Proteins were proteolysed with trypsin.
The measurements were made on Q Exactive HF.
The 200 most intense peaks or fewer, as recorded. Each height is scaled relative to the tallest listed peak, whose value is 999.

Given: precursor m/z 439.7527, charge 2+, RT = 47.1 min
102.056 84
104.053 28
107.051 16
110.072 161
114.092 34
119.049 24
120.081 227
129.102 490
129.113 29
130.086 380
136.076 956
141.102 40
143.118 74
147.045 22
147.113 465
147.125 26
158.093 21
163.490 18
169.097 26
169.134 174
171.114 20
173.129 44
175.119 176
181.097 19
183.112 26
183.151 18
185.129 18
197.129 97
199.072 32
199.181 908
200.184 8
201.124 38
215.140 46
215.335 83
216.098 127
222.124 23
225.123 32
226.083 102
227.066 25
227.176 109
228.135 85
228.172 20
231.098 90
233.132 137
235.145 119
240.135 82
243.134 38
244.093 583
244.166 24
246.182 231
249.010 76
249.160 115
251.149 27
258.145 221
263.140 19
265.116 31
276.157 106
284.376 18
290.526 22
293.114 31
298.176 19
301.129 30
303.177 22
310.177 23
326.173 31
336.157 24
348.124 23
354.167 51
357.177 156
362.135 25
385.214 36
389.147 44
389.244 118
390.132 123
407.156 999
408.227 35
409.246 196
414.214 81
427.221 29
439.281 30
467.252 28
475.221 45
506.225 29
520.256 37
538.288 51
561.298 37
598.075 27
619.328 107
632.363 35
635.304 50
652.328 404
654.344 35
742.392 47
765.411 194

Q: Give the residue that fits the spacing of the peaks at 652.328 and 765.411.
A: The distance between the peaks is 113.083, which fits the residue mass of leucine or isoleucine (L/I), 113.084.

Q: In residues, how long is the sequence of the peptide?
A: It contains 7 residues.

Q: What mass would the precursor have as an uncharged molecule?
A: A neutral mass of 877.491 Da follows from (m/z − 1.00728) × 2.

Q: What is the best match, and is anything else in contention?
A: LINEYVK
Conf.: confident

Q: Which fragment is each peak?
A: 147.11 -> y_1, 246.18 -> y_2, 409.25 -> y_3, 538.29 -> y_4, 652.33 -> y_5, 765.41 -> y_6, 227.18 -> b_2, 129.10 -> y_1-18, 130.09 -> y_1-17, 228.17 -> y_2-18, 635.30 -> y_5-17, 199.18 -> a_2, 357.18 -> int. INE, 389.15 -> int. NEY-18, 407.16 -> int. NEY, 506.23 -> int. NEYV, 102.06 -> imm(E), 136.08 -> imm(Y), 200.18 -> a_2 iso1

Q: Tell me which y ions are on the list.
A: y1, y2, y3, y4, y5 and y6.

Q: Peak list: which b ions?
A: b2.